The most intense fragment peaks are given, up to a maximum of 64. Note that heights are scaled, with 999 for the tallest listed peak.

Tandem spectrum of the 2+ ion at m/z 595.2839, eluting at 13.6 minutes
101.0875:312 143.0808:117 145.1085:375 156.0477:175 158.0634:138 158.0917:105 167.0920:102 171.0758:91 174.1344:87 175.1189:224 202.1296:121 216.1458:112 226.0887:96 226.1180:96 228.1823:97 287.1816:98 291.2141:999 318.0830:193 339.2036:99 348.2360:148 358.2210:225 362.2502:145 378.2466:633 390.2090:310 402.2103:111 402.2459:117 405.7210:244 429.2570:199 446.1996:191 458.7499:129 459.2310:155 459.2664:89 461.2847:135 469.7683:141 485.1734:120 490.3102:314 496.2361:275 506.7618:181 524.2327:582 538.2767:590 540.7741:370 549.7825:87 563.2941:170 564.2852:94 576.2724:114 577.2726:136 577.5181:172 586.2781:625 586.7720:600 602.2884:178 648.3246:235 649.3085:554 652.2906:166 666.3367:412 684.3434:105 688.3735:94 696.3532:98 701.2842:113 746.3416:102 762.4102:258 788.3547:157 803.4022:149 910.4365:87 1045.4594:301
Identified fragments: 175.1189 -> y1 | 576.2724 -> y5 | 788.3547 -> y7 | 216.1458 -> b1 | 402.2103 -> b2 | 158.0917 -> y1-NH3 | 586.2781 -> precursor-H2O^2+ | 586.7720 -> precursor-NH3^2+ | 145.1085 -> cleaved tag
Putative IDs: {"(+144.10)-AE(+57.02)PDESNAR": 0.40}

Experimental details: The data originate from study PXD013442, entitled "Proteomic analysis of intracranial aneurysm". Taxon: Homo sapiens. Recorded for this sample: material: brain vessel tissue; groups in itraq mix: control and three intracranial aneurysm subgroups (pooled). Digested with trypsin. The measurements used LTQ Orbitrap as the mass spectrometer and HCD for fragmentation.